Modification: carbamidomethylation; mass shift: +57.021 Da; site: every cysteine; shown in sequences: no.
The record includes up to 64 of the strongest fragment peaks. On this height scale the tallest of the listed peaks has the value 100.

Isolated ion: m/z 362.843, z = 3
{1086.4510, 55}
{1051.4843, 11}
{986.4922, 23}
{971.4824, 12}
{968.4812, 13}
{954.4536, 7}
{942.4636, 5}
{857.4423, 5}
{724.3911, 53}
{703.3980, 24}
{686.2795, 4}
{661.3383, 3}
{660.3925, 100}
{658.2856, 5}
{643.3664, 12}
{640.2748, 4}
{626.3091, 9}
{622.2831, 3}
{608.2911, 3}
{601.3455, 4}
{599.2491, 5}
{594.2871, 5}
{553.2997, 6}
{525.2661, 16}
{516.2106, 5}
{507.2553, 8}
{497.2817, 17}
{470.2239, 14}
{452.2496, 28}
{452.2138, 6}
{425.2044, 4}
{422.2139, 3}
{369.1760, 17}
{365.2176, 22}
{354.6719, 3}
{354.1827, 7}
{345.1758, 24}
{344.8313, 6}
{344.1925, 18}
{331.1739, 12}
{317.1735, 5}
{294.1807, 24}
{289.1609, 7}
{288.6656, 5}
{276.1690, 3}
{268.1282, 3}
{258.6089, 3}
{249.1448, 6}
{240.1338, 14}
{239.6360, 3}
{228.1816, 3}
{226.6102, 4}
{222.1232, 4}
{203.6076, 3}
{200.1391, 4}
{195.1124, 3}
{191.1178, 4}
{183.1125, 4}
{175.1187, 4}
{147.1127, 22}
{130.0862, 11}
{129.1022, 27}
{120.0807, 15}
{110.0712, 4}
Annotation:
- y1 +K, 147.1127
- y2 +F, 294.1807
- y3 +A, 365.2176
- y3++, 183.1125
- y4 +S, 452.2496
- y5 +T, 553.2997
- y1-H2O, 129.1022
- y1-NH3, 130.0862
- y2-H2O, 276.1690
- b2-H2O, 240.1338
- b3-H2O, 369.1760
- b4-CH4SO, 470.2239
- b4-H2O, 516.2106
- b4-H2O++, 258.6089
- F immonium, 120.0807
Putative IDs:
1. EKEM(ox)TSAFK - very high
Modifications: oxidation on M4; Molecular formula: C46H75N11O17S; Share of listed intensity explained: 28%; Bonds covered: 5 of 8; Observed mass: 1085.507 Da

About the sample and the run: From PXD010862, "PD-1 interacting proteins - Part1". organism=Mus musculus. Short-term expanded CD4+ T cells were lysed in n-dodecyl-β-maltoside buffer. Affinity purification was on Strep-Tactin beads with D-biotin elution, then tryptic digestion. Analysis was on an Orbitrap Fusion Lumos using DDA HCD for the spectral library and SWATH-MS for quantification. Experimental condition: material: CD4+ effector T cells; extract: Strep-Tactin affinity purification of PD-1 complexes. The digesting enzyme was trypsin. Analysis was carried out on Orbitrap Fusion Lumos. The peak lists were processed by MaxQuant, which moves fragments of known charge to their 1+ m/z.